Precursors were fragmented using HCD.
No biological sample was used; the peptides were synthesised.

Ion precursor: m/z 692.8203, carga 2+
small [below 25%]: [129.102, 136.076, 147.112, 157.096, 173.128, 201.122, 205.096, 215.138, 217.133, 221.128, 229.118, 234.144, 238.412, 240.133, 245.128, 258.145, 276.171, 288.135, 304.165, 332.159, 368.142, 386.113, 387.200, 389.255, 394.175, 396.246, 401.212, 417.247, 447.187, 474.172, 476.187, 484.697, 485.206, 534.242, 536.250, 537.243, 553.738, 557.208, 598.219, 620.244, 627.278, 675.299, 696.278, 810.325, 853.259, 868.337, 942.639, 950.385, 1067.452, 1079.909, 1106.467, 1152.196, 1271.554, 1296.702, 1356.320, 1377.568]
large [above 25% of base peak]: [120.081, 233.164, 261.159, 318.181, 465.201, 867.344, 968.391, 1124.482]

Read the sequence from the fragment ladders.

The precursor at m/z 692.8203, charge 2+, has a neutral mass of 1383.626 Da.

The y ladder begins at 19.018 (water plus a proton) and is read from the C-terminus:
y1 147.112: +128.094 = K
y2 234.144: +87.032 = S
y3 394.175: +160.031 = C(+57.02)
y5 536.250: +142.075 = possibly A + A
y6 696.278: +160.028 = C(+57.02)
y7 810.325: +114.047 = N
y8 867.344: +57.019 = G
y9 968.391: +101.047 = T
y10 1067.452: +99.061 = V
y11 1124.482: +57.030 = G
y12 1271.554: +147.072 = F
Final y -> MH+: 113.08 = L/I

b ladder, read from the N-terminal end, beginning with a proton (1.007):
b2 261.159: +260.152 = a gap that may be F + L/I (this step gives no order)
b3 318.181: +57.022 = G
b4 417.247: +99.066 = V

These singly charged ions give only part of the sequence: LFGVTGNC[Carbamidomethyl](142.075 Da)C[Carbamidomethyl]SK. Leu and Ile weigh the same, so both are written L.

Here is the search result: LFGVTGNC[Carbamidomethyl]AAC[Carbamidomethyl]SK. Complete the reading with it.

142.075 = AA (calculated 142.074)
Calculated mass 1383.628 Da; observed 1383.626 Da.

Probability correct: 99%
Assigned peaks: 120.081 (imm(F)), 129.102 (y1-H2O), 147.112 (y1), 157.096 (internal-GV), 173.128 (internal-VT-CO), 201.122 (internal-VT), 205.096 (internal-FG), 233.164 (a2), 234.144 (y2), 240.133 (internal-GVT-H2O), 258.145 (internal-GVT), 261.159 (b2), 304.165 (internal-FGV), 318.181 (b3), 389.255 (a4), 394.175 (y3), 417.247 (b4), 476.187 (y9-NH3++), 484.697 (y9++), 536.250 (y5), 553.738 (y11-H2O++), 627.278 (y12-H2O++), 696.278 (y6), 810.325 (y7), 867.344 (y8), 950.385 (y9-H2O), 968.391 (y9), 1067.452 (y10), 1106.467 (y11-H2O), 1124.482 (y11), 1271.554 (y12)